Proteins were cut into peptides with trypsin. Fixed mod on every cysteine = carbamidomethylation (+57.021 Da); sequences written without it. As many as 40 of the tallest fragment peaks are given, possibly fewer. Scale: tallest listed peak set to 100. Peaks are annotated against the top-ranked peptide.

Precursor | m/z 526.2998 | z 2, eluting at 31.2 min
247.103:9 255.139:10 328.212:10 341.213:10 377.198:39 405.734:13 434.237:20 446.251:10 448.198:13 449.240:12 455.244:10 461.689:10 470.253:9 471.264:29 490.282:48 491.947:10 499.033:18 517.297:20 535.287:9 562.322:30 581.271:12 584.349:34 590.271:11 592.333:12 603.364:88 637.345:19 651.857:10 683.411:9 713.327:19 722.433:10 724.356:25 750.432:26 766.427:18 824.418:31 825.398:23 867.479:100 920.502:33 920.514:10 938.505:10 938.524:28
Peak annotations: 377.20 [y_3 +KET] | 490.28 [y_4 +L] | 603.36 [y_5 +I] | 766.43 [y_6 +Y] | 867.48 [y_7 +T] | 434.24 [y_7++] | 449.24 [b_4] | 562.32 [b_5 +I] | 517.30 [p-H2O++]
Call: AITYILKET - 98%
PTMs: none | Formula: C49H82N10O15 | Calculated monoisotopic mass: 1050.5961 Da | Bond coverage: 5 of 8 | Specificity: one end was not made by the enzyme | Order not fixed by the main ion series: A1-I2, K7-T9